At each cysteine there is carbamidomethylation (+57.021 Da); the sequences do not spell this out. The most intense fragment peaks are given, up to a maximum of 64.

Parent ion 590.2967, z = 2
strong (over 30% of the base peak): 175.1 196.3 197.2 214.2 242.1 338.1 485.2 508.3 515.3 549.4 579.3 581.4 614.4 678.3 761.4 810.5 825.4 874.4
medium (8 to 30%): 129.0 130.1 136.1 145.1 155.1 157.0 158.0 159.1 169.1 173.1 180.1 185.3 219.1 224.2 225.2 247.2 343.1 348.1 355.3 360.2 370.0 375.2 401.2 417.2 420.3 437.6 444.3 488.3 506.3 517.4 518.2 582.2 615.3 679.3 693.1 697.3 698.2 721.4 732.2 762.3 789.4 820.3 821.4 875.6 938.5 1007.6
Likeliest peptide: QLLM(ox)VAGM(ox)ER (prob. 0.99)
Mods: oxidation on M4 and oxidation on M8; Molecular formula: C48H86N14O16S2; Calculated monoisotopic mass: 1178.5788 Da; Intensity explained: 32%; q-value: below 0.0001; Organism: Mycolicibacterium smegmatis; Neutral mass: 1178.579 Da
Peak assignments:
mz,ion
175.1,y1
214.2,a2
224.2,b2-H2O
242.1,b2
355.3,b3
485.2,b4-NH3
508.3,y4
579.3,y5
581.4,prec-H2O++
678.3,y6
679.3,y6 isotope
825.4,y7
938.5,y8

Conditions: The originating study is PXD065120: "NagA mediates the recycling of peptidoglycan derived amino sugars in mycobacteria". The analysed material came from Mycolicibacterium smegmatis. Recorded for this sample: material: whole cells; medium: Middlebrook 7H9; time: mid-exponential phase (OD600 0.8); genotype: nagA deletion mutant. Digest: trypsin. For these measurements the instrument was Orbitrap Fusion. Fragments were measured at unit resolution, so match them within 0.5 m/z.